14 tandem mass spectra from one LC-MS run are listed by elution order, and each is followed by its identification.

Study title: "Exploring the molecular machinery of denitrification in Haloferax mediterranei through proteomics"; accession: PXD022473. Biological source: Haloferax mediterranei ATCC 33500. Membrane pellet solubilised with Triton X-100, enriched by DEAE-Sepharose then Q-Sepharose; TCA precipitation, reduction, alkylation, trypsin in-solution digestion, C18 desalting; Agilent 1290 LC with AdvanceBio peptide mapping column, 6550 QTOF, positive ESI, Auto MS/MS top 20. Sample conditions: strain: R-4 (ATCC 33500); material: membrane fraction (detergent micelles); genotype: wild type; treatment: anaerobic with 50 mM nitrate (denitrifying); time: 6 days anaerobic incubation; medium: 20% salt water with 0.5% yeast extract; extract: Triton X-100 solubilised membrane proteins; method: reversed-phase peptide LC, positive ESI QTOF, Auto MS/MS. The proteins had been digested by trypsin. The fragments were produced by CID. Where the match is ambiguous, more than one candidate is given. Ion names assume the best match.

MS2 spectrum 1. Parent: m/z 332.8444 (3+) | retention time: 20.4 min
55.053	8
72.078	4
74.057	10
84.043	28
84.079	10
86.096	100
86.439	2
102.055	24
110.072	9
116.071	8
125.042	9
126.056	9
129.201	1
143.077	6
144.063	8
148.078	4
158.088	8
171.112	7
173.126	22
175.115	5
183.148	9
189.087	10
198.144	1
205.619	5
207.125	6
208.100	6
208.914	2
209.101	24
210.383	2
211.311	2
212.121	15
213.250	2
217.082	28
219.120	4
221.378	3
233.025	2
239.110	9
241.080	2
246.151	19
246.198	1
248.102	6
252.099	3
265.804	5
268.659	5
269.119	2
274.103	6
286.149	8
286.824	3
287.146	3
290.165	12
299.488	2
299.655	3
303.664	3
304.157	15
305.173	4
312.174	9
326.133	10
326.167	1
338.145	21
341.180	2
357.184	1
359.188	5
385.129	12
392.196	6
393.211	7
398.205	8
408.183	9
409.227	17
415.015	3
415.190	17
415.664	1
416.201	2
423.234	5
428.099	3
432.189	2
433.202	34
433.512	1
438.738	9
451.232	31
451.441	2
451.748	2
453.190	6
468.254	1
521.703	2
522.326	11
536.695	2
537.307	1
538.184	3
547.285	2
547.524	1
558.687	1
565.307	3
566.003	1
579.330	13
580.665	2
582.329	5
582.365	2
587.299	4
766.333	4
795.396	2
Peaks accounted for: 86.096 is imm L/I; 433.202 is y3+; 451.232 is b4+; 84.043 is imm E-H2O; 102.055 is imm E; 209.101 is b2+; 338.145 is b3+; 415.190 is y3-H2O+; 304.157 is y2+; 110.072 is imm H; 286.149 is y2-H2O+; 208.100 is y3-H2O++; 423.234 is a4+
Candidate sequences:
#1 AHELIEER, highly likely, 85%
Monoisotopic mass: 995.5036 Da
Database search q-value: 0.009
Observed mass: 995.511 Da

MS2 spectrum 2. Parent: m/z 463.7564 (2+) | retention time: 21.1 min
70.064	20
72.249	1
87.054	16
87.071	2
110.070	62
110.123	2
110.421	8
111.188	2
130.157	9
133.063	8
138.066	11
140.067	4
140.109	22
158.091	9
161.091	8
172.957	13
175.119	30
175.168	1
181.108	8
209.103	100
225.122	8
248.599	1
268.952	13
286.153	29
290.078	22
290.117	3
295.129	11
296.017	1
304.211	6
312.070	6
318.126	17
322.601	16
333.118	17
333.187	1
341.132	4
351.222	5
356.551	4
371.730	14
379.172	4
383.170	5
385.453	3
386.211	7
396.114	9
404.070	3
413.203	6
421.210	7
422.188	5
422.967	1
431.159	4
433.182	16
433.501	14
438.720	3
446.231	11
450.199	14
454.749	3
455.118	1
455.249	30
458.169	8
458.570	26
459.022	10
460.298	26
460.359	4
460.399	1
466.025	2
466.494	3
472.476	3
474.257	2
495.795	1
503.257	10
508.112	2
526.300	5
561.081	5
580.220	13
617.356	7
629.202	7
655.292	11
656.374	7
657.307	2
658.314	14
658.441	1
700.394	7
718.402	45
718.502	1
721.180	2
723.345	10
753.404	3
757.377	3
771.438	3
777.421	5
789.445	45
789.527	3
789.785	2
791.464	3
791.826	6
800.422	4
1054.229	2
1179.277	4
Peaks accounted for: 209.103 is b2+; 110.070 is imm H; 718.402 is y6+; 789.445 is y7+; 175.119 is y1+; 455.249 is precursor-NH3++; 158.091 is y1-NH3+; 181.108 is a2+; 617.356 is y5+; 700.394 is y6-H2O+; 379.172 is b4-H2O+; 771.438 is y7-H2O+; 454.749 is precursor-H2O++
Candidate sequences:
#1 HATSELLR, highly likely, 95%
Monoisotopic mass: 925.4981 Da
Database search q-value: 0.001
Observed mass: 925.498 Da

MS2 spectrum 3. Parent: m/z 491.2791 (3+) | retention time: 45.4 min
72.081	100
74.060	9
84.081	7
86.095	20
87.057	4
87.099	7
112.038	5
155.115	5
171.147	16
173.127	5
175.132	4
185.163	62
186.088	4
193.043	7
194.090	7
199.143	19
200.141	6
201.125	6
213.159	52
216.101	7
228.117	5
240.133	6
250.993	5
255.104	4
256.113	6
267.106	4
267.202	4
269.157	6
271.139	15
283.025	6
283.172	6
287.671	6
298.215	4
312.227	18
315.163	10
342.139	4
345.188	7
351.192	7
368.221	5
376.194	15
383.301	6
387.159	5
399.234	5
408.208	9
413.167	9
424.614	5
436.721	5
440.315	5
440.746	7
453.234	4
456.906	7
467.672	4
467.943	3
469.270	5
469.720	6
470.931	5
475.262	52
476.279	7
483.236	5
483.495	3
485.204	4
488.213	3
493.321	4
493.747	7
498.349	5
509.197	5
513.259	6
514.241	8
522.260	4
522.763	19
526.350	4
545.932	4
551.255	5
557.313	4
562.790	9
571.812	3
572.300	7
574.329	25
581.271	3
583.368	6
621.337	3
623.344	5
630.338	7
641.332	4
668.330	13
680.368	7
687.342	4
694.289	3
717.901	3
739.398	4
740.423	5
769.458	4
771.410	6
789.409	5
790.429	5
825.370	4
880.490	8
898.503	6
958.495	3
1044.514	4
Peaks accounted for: 72.081 is imm V; 185.163 is a2+; 475.262 is y4+; 213.159 is b2+; 574.329 is y5+; 86.095 is imm L/I; 199.143 is int. VV; 522.763 is y12-NH3++; 312.227 is b3+; 171.147 is int. VV-CO; 271.139 is int. VGGG; 376.194 is y3+; 315.163 is int. GGTV; 74.060 is imm T; 880.490 is b11-H2O+; 493.747 is y11-H2O++; 630.338 is y14++; 201.125 is int. TV; 898.503 is b11+; 771.410 is y8-H2O+; 287.671 is y5++; 173.127 is int. TV-CO; 789.409 is y8+; 740.423 is b9+; 1044.514 is y12-NH3+; 522.260 is y12-H2O++; 621.337 is y14-H2O++
Candidate sequences:
#1 IVVVGGGTGGTVVSNR, highly likely, 90%
Monoisotopic mass: 1470.8154 Da
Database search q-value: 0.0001
Observed mass: 1470.815 Da

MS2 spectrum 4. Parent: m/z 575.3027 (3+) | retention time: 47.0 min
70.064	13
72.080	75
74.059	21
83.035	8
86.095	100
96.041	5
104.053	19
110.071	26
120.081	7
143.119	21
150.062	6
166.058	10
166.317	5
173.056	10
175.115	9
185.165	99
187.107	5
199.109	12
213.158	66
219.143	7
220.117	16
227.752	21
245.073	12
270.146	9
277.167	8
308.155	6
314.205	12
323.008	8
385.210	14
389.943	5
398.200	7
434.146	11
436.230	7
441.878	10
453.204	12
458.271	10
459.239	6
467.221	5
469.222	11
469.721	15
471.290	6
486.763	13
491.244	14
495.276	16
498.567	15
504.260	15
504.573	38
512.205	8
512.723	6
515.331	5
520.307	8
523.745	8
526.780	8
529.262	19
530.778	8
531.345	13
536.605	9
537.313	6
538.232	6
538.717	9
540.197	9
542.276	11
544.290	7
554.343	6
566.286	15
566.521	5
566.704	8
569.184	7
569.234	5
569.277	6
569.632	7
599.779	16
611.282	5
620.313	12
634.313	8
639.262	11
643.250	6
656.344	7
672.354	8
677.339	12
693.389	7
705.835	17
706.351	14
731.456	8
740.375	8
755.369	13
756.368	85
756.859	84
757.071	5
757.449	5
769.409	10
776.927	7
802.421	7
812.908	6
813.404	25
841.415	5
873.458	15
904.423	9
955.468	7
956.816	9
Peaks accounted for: 86.095 is imm L/I; 185.165 is a2+; 756.368 is y13++; 72.080 is imm V; 213.158 is b2+; 110.071 is imm H; 74.059 is imm T; 705.835 is y12++; 873.458 is y7+; 486.763 is y8++; 677.339 is y11++; 314.205 is b3+; 542.276 is y14+++; 802.421 is y6+; 569.632 is precursor-NH3+++; 120.081 is imm F; 812.908 is y14++
Candidate sequences:
#1 VLTGDEHVAFHEITR, highly likely, 90%
Monoisotopic mass: 1722.8689 Da
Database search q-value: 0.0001
Observed mass: 1722.886 Da

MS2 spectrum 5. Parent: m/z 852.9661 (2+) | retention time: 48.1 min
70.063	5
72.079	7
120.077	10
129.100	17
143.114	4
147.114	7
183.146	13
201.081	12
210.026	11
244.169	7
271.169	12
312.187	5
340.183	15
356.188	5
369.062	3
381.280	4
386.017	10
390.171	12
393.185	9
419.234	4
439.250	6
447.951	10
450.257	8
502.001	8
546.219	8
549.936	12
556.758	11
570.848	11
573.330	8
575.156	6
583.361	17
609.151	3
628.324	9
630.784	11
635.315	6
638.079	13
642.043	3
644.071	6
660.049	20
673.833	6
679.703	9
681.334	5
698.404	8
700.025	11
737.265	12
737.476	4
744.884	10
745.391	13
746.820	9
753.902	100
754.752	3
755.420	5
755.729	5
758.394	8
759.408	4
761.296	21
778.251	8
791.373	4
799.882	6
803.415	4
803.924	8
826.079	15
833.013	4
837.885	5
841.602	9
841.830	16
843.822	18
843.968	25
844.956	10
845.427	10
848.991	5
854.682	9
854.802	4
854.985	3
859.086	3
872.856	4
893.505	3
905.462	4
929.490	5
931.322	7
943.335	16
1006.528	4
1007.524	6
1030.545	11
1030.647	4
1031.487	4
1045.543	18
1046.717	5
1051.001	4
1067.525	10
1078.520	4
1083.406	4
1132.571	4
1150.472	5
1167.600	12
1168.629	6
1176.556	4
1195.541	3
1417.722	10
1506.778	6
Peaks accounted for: 753.902 is y15++; 129.100 is y1-H2O+; 340.183 is int. PIE; 745.391 is y15-H2O++ iso1; 1167.600 is y12+; 1030.545 is y11+; 744.884 is y15-H2O++; 573.330 is y7+; 147.114 is y1+; 72.079 is imm V; 1506.778 is y15+; 439.250 is int. VPIE; 929.490 is y10+; 356.188 is int. NLGA; 70.063 is imm P; 905.462 is b8+
Candidate sequences:
#1 VVPIEHTENLGAGGAIK, highly likely, 90%
Monoisotopic mass: 1703.9206 Da
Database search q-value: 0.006
Observed mass: 1703.918 Da

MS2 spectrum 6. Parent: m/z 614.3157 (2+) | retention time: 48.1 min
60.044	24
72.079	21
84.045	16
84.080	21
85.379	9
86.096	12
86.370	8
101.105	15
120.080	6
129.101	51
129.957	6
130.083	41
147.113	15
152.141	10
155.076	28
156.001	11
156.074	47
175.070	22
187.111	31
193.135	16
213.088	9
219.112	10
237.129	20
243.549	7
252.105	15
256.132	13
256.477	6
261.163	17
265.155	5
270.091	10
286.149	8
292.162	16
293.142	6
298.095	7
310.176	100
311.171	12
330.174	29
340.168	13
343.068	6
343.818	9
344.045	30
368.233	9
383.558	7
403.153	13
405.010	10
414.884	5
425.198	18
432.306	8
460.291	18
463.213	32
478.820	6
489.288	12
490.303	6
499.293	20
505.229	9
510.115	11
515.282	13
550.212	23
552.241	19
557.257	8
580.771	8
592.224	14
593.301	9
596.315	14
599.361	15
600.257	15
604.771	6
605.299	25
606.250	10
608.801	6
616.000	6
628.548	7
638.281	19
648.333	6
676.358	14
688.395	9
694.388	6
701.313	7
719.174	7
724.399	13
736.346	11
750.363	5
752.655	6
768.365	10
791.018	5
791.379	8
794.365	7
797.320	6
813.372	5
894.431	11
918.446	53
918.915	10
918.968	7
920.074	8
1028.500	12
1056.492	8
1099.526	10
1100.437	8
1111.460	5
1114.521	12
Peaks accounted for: 310.176 is y2+; 918.446 is b8+; 129.101 is y1-H2O+; 72.079 is imm V; 84.080 is imm K-NH3; 425.198 is y3+; 460.291 is b4+; 292.162 is y2-H2O+; 84.045 is imm E-H2O; 147.113 is y1+; 1028.500 is y8+; 86.096 is imm L/I; 1099.526 is y9+; 688.395 is b6+; 120.080 is imm F
Candidate sequences:
#1 KAFLEVDDYK, almost certain, 99%
Monoisotopic mass: 1226.6183 Da
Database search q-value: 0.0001
Observed mass: 1226.617 Da

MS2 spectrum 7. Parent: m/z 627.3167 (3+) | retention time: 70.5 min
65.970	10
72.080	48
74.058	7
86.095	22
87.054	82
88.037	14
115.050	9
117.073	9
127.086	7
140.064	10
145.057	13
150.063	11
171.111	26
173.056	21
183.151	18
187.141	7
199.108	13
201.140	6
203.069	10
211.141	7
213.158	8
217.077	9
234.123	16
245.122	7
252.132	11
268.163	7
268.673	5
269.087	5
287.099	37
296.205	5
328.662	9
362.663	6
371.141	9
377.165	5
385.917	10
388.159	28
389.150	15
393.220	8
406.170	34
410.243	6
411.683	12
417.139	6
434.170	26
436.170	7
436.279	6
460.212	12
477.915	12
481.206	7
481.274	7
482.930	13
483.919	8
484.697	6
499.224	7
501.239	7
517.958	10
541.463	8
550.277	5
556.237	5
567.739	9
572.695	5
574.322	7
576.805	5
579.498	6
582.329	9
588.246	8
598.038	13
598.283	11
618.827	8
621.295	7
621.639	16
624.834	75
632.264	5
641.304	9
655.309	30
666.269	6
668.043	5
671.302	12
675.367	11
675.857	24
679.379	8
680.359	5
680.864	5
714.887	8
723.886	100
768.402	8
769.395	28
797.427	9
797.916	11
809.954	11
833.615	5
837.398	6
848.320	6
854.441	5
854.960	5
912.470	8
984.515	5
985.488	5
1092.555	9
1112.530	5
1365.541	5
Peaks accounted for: 723.886 is y15++; 87.054 is imm N; 624.834 is y13++; 72.080 is imm V; 287.099 is b3+; 406.170 is a4+; 655.309 is y7+; 434.170 is b4+; 86.095 is imm L/I; 173.056 is b2+; 621.639 is precursor-NH3+++; 675.367 is y14++; 598.283 is y6+; 797.427 is y16++; 768.402 is y8+; 714.887 is y15-H2O++; 268.163 is int. PLG; 481.274 is int. PLGNV; 417.139 is b4-NH3+; 632.264 is b6+; 269.087 is b3-H2O+; 1112.530 is b11+; 854.441 is y17++
Candidate sequences:
#1 GDNFPTPLGNVIGGGEHAK, highly likely, 90%
Monoisotopic mass: 1878.9224 Da
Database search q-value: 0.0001
Observed mass: 1878.928 Da

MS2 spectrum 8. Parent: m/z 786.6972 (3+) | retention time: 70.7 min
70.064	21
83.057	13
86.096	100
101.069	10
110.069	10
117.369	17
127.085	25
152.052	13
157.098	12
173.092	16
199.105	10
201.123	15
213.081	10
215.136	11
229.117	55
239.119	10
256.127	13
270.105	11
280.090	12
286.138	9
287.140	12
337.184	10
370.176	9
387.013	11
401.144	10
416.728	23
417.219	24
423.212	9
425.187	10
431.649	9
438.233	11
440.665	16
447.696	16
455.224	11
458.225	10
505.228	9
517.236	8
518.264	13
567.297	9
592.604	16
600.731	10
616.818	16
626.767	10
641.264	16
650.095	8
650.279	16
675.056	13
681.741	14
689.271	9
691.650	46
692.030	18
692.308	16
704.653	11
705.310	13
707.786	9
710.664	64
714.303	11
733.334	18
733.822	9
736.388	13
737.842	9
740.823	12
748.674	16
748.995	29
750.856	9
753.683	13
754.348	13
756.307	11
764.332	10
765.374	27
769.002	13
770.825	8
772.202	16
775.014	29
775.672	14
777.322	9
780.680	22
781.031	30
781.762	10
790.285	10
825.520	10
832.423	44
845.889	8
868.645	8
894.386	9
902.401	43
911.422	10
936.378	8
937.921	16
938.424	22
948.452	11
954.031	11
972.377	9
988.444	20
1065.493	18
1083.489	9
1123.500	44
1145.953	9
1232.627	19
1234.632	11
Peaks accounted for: 86.096 is imm L/I; 229.117 is b2+; 691.650 is y18+++; 832.423 is y7+; 902.401 is y15++; 781.031 is precursor-NH3+++; 748.995 is y20+++; 765.374 is y13++; 780.680 is precursor-H2O+++; 938.424 is y16++ iso1; 70.064 is imm P; 988.444 is y17++; 1232.627 is y11+; 1065.493 is y19++; 616.818 is y11++; 937.921 is y16++; 201.123 is a2+; 256.127 is int. GPT; 270.105 is int. DGP; 714.303 is b13++; 110.069 is imm H; 286.138 is b3+; 1083.489 is b20-H2O++
Candidate sequences:
#1 LDGPTANC[+57.0215]C[+57.0215]HPGFVPSSSLWR, highly likely, 90%
Monoisotopic mass: 2357.0681 Da
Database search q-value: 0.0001
Observed mass: 2357.070 Da

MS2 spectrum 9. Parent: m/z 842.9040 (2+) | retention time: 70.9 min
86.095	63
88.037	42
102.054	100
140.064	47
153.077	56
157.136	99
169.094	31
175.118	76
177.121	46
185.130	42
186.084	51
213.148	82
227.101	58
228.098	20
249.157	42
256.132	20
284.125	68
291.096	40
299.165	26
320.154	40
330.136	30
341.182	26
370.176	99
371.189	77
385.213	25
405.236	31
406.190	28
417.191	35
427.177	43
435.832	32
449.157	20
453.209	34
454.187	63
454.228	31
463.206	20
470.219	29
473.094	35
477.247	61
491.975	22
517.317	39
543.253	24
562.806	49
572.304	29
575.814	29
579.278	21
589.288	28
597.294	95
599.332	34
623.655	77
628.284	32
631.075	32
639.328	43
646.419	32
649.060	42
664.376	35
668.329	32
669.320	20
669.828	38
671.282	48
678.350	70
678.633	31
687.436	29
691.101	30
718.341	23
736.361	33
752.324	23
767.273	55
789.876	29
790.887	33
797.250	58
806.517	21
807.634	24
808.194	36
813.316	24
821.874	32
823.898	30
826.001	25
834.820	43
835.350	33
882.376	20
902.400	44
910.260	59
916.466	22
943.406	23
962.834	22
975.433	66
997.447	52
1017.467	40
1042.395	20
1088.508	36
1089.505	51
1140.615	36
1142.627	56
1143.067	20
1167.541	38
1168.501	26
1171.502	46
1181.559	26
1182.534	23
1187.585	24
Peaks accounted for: 102.054 is imm E; 597.294 is b6+; 175.118 is y1+; 678.350 is y13++; 86.095 is imm L/I; 427.177 is b4+; 1017.467 is y9+; 669.828 is y13-NH3++; 1088.508 is y10+; 668.329 is b7+; 330.136 is b3+; 589.288 is y5+; 385.213 is y3-H2O+; 1187.585 is y11+; 718.341 is y6+; 579.278 is b6-H2O+
Candidate sequences:
#1 DVDPAVADALEGEVER, almost certain, 99%
Monoisotopic mass: 1683.7952 Da
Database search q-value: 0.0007
Observed mass: 1683.793 Da

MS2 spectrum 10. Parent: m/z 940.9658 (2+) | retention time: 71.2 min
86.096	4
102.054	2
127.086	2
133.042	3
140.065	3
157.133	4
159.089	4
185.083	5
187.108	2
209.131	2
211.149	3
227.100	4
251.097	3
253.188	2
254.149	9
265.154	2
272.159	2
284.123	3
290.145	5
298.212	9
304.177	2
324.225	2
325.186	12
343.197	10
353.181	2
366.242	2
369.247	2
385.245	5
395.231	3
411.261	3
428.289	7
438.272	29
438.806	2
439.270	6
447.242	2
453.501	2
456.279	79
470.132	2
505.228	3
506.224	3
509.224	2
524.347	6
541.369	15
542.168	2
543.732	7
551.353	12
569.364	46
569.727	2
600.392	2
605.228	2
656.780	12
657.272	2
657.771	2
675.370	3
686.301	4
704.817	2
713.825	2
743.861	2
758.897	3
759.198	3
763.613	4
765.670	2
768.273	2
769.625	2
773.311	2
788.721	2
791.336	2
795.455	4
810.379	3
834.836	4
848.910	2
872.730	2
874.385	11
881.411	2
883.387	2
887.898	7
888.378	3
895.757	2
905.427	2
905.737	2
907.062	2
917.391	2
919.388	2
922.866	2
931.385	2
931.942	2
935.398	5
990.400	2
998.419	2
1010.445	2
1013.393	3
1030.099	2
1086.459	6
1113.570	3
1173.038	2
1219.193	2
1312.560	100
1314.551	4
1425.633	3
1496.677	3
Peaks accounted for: 1312.560 is y12+; 456.279 is b5+; 569.364 is b6+; 438.272 is b5-H2O+; 541.369 is a6+; 656.780 is y12++; 551.353 is b6-H2O+; 874.385 is y8+; 298.212 is b3+; 254.149 is int. LSA-H2O; 543.732 is y10++; 1086.459 is y10+; 385.245 is b4+; 290.145 is y2+; 157.133 is a2+; 227.100 is int. PE; 86.096 is imm L/I; 795.455 is b8+; 506.224 is y4+; 284.123 is int. DPA; 1496.677 is y14+; 1425.633 is y13+; 272.159 is int. LSA; 704.817 is y13-NH3++; 931.942 is precursor-H2O++; 848.910 is y16++; 102.054 is imm E
Candidate sequences:
#1 ALLSAIPEPDPAAETDDR, almost certain, 99%
Monoisotopic mass: 1879.9163 Da
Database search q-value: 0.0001
Observed mass: 1879.917 Da

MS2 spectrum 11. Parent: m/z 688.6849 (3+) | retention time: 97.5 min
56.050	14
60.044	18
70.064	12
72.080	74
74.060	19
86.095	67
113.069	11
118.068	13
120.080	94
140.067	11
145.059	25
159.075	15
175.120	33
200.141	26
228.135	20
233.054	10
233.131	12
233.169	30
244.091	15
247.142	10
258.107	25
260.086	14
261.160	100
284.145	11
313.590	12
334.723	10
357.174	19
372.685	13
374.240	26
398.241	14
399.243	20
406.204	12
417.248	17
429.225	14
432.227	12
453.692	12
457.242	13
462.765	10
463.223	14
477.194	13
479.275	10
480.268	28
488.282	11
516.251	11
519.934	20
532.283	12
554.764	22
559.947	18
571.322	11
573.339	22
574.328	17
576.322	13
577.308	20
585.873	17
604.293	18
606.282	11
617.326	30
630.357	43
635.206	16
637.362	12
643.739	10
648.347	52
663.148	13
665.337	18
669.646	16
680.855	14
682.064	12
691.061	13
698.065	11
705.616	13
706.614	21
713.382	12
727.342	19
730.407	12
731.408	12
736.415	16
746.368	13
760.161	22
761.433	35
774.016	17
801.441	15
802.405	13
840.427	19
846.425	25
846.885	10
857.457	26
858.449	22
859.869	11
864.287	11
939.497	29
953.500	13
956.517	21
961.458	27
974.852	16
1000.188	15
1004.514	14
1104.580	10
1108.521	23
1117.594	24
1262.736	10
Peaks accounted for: 120.080 is imm F; 72.080 is imm V; 86.095 is imm L/I; 630.357 is y6+; 175.120 is y1+; 939.497 is b10-NH3+; 961.458 is y9+; 200.141 is a2+; 857.457 is b9+; 846.425 is y8+; 1108.521 is y10+; 554.764 is y10++; 573.339 is y5+; 956.517 is b10+; 228.135 is b2+; 74.060 is imm T; 727.342 is b8-NH3+; 840.427 is b9-NH3+; 604.293 is y11++; 417.248 is y3+; 398.241 is b4+; 713.382 is y7-H2O+; 731.408 is y7+
Candidate sequences:
#1 NLGLM[+15.9949]AAGLVFDDTGGVLER, almost certain, 99%
Monoisotopic mass: 2063.0357 Da
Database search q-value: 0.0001
Observed mass: 2063.033 Da
Apparently also in the isolation window: IFINEIASLAMR/2 at m/z 689.38, with 261.160 is b2+; 617.326 is b5+; 648.347 is y6+; 761.433 is y7+; 1004.514 is y9+

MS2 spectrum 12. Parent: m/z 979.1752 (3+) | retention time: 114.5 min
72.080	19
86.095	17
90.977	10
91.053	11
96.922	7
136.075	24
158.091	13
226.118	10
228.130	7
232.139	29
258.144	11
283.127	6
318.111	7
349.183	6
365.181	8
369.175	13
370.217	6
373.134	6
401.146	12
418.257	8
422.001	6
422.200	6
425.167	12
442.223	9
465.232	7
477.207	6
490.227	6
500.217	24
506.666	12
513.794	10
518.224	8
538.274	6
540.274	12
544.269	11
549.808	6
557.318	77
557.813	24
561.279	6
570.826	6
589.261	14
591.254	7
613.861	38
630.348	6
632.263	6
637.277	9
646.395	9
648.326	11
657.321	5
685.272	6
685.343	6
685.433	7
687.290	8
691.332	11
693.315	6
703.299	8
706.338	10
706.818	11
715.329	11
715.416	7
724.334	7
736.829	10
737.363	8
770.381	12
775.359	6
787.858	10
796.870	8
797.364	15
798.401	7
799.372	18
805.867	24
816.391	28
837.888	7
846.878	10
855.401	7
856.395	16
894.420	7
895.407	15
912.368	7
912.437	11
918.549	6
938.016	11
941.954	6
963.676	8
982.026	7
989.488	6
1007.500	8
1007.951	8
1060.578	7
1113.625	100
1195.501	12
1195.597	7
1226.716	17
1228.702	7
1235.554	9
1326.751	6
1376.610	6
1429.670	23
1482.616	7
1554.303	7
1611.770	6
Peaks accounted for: 1113.625 is y10+; 557.318 is y10++; 613.861 is y11++; 232.139 is y2+; 816.391 is b8+; 136.075 is imm Y; 500.217 is b5-H2O+; 1429.670 is b15-H2O+; 72.080 is imm V; 799.372 is b8-NH3+; 1226.716 is y11+; 86.095 is imm L/I; 856.395 is b9-NH3+; 589.261 is b6+; 158.091 is y1-NH3+; 401.146 is b4-H2O+; 938.016 is y17++; 226.118 is int. PQ; 646.395 is y6+; 703.299 is b7+; 518.224 is b5+; 318.111 is b3+; 855.401 is b9-H2O+; 1060.578 is y20++; 465.232 is int. TTYV
Candidate sequences:
#1 GMETVANIGTSPSTTYVLPQELTSLLGR, highly likely, 90%
Monoisotopic mass: 2934.5008 Da
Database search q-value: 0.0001
Observed mass: 2934.504 Da

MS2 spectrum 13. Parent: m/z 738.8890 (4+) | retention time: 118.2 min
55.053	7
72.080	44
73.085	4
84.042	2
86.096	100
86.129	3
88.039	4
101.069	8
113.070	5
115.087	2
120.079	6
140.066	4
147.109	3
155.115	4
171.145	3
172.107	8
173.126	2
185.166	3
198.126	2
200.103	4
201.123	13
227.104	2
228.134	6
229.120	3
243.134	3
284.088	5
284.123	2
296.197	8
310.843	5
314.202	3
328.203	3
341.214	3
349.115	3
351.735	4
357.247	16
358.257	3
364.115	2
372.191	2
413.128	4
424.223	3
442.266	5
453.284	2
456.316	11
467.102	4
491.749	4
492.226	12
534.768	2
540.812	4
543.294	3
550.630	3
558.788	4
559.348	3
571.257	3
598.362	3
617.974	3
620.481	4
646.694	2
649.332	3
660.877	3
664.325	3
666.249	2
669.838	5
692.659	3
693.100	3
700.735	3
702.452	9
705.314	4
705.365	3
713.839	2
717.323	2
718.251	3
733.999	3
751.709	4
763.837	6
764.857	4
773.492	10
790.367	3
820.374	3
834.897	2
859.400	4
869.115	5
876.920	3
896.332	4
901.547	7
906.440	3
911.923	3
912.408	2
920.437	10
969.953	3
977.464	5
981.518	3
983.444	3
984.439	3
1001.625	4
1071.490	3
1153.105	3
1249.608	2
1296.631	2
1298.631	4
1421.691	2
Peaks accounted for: 86.096 is imm L/I; 72.080 is imm V; 357.247 is y3+; 201.123 is b2+; 456.316 is y4+; 773.492 is y7+; 920.437 is b17++; 702.452 is y6+; 296.197 is b3-H2O+; 172.107 is int. QA-CO; 101.069 is imm Q; 901.547 is y8+; 228.134 is int. VQ; 120.079 is imm F; 88.039 is imm D; 200.103 is int. QA; 73.085 is imm V iso1; 351.735 is y6++; 243.134 is int. IE; 911.923 is b17-NH3++; 314.202 is b3+; 705.365 is b13++; 173.126 is a2+; 534.768 is b10++; 1296.631 is b12+; 284.123 is int. PDA
Candidate sequences:
#1 ISIPDAERDALDIEEGDLVQAFVVPIK, highly likely, 90%
Monoisotopic mass: 2951.5492 Da
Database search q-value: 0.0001
Observed mass: 2951.527 Da

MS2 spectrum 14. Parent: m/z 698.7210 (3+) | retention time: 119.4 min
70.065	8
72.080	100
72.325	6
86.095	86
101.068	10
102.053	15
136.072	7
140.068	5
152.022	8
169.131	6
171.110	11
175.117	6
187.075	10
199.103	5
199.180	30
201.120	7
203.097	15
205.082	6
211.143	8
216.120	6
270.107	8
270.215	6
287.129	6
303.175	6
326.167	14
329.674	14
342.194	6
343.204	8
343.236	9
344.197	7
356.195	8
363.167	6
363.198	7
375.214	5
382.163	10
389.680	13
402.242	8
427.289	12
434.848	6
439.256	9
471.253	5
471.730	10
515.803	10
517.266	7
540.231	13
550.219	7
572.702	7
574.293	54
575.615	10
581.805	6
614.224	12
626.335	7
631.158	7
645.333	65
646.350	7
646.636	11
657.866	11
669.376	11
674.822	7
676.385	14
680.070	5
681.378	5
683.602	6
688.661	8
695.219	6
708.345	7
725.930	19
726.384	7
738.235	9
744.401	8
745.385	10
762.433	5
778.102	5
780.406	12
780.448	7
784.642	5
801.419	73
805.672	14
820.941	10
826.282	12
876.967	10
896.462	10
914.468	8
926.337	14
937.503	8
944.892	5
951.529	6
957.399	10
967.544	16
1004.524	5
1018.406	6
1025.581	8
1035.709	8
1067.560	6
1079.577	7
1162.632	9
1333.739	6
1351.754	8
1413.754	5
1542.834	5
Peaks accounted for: 72.080 is imm V; 86.095 is imm L/I; 801.419 is y8+; 645.333 is y6+; 574.293 is y5+; 199.180 is a2+; 326.167 is int. DLP; 657.866 is y13++; 876.967 is y17++; 1162.632 is b11-H2O+; 70.065 is imm P; 211.143 is int. LP; 744.401 is y7+; 402.242 is y3+; 780.448 is b7+; 517.266 is y4+; 1079.577 is b10+; 726.384 is y7-H2O+; 303.175 is y2+; 175.117 is y1+; 342.194 is b3+; 1413.754 is y14+; 681.378 is b6+; 1542.834 is y15+; 762.433 is b7-H2O+
Candidate sequences:
#1 LLDLPEVLGETLGVAGDVQR, almost certain, 99%
Monoisotopic mass: 2093.1368 Da
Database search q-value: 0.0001
Observed mass: 2093.141 Da